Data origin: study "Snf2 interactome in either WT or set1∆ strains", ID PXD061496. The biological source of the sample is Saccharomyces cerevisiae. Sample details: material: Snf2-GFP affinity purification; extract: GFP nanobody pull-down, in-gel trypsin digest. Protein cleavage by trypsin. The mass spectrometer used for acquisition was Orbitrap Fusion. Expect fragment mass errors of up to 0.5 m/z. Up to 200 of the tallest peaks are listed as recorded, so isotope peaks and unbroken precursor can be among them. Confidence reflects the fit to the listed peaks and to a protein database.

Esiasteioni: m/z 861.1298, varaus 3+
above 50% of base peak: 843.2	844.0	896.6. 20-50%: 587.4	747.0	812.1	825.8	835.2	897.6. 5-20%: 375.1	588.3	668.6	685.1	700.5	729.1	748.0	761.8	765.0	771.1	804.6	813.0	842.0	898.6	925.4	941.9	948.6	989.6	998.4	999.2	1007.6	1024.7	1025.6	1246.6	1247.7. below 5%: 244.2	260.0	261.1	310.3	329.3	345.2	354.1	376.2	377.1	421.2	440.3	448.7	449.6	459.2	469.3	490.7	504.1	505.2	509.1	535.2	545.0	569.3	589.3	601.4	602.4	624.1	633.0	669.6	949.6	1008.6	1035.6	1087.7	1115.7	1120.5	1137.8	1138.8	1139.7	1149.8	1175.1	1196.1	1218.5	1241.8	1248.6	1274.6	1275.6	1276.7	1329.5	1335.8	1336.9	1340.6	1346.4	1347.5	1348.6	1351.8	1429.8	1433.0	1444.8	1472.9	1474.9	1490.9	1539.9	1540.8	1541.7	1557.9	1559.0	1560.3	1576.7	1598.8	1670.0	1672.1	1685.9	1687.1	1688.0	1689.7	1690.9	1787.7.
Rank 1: PIANHTVTNSPNPTLQPVIPGGAASK
Conf.: firm
Also possible: none close
Monoisotopic mass: 2580.3660 Da
Precursor mass error: +0.6 ppm
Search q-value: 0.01
Protein match: SWI/SNF chromatin-remodeling complex subunit SNF5 (SNF5, P18480)
Precursor neutral mass: 2580.368 Da
Peptide ends: one end was not made by the enzyme
What each peak is: [(843.2, "b16 2+"), (896.6, "y10"), (587.4, "y7"), (897.6, "y10 iso1"), (1024.7, "y11"), (998.4, "b19 2+"), (765.0, "y16-H2O 2+"), (761.8, "y23-H2O 3+ or y23-NH3 3+"), (588.3, "y7 iso1"), (1025.6, "y11 iso1"), (700.5, "y8"), (668.6, "y14 2+"), (948.6, "b9"), (1246.6, "b12"), (925.4, "y19 2+"), (1247.7, "b12 iso1"), (941.9, "b18 2+"), (1035.6, "b10"), (624.1, "b12 2+"), (1137.8, "y12"), (949.6, "b9 iso1"), (1138.8, "y12 iso1")]